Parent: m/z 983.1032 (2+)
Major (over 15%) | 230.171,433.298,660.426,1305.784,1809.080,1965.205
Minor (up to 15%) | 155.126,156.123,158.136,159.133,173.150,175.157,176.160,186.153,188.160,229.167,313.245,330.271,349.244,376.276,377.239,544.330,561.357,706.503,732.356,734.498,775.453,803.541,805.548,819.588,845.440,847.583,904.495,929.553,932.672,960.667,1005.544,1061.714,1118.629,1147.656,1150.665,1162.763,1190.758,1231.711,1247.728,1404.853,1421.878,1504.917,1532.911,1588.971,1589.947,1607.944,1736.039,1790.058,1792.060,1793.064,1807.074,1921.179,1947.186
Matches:
  [+229.1629]-FK[+229.1629]LITEDVQGK[+229.1629]: confident, 99%
PTMs: a TMT 6/10/11-plex tag on the N-terminus, a TMT 6/10/11-plex tag on K2 and a TMT 6/10/11-plex tag on K11 | Elemental formula: C82[13C]12H156N17[15N]3O24 | Calculated monoisotopic mass: 1964.1915 Da | Intensity explained: 77% | Bond coverage: 10 of 10 | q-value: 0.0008 | Organism: Homo sapiens | Measured neutral mass: 1964.192 Da
Peak labels:
230.171 tag ion
349.244 a1
376.276 y1
377.239 b1
433.298 y2
544.330 y3-NH3
561.357 y3
660.426 y4
706.503 a2
734.498 b2
775.453 y5
819.588 a3
847.583 b3
904.495 y6
932.672 a4
960.667 b4
1005.544 y7
1061.714 b5
1118.629 y8
1162.763 a6
1190.758 b6
1231.711 y9
1305.784 b7
1404.853 b8
1504.917 a9
1532.911 b9
1588.971 y10
1589.947 b10
1965.205 p

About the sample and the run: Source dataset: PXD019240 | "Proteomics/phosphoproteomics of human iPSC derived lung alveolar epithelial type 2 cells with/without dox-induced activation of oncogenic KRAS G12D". Taxonomy: Homo sapiens. Experimental condition: strain: iPSC line with NKX2-1 GFP and SFTPC tdTomato reporters; material: iPSC-derived alveolar epithelial type 2 cells; genotype: doxycycline-inducible KRAS G12D in AAVS1; extract: whole proteome; tmt mix: doxycycline vs vehicle. The digesting enzyme was trypsin. The mass spectrometer was Q Exactive HF-X. These are deconvoluted peaks, so an ion of higher charge, the precursor included, can appear at its 1+ m/z.